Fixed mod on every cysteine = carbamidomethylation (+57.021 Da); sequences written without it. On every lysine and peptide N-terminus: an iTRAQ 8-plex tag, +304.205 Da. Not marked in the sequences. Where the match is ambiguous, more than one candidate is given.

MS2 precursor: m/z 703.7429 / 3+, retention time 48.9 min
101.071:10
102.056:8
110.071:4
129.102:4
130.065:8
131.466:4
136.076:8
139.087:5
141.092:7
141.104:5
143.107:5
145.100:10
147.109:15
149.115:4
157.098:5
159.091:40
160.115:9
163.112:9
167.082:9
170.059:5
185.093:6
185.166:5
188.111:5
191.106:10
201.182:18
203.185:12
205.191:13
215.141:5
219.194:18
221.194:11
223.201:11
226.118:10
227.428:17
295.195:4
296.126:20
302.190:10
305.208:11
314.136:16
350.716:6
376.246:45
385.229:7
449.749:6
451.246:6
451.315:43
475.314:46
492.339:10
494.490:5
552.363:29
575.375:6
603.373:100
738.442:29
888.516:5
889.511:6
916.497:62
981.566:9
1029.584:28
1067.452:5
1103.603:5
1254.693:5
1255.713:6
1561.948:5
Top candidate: AVQPSELVGSVWTK
Confidence: 99%
Precursor error: -1.1 ppm
Bonds covered: 9 of 13
Observed mass: 2108.207 Da
Marked peaks:
603.373 b3
916.497 b6
475.314 b2
376.246 b1
451.315 y1
159.091 immonium W
552.363 y2
738.442 y3
1029.584 b7
226.118 int QP
101.071 immonium Q
981.566 y6
167.082 int PS-H2O
102.056 immonium E
185.093 int PS
575.375 a3
1254.693 b10-H2O

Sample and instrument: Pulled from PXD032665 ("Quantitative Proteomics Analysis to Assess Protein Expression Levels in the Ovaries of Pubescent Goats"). The sample derives from Capra hircus. Recorded for this sample: strain: Anhui white goat; material: ovary; itraq mix: prepubertal and pubertal ovaries. Digestion of the proteins employed trypsin. Tandem mass spectra were obtained on Q Exactive HF.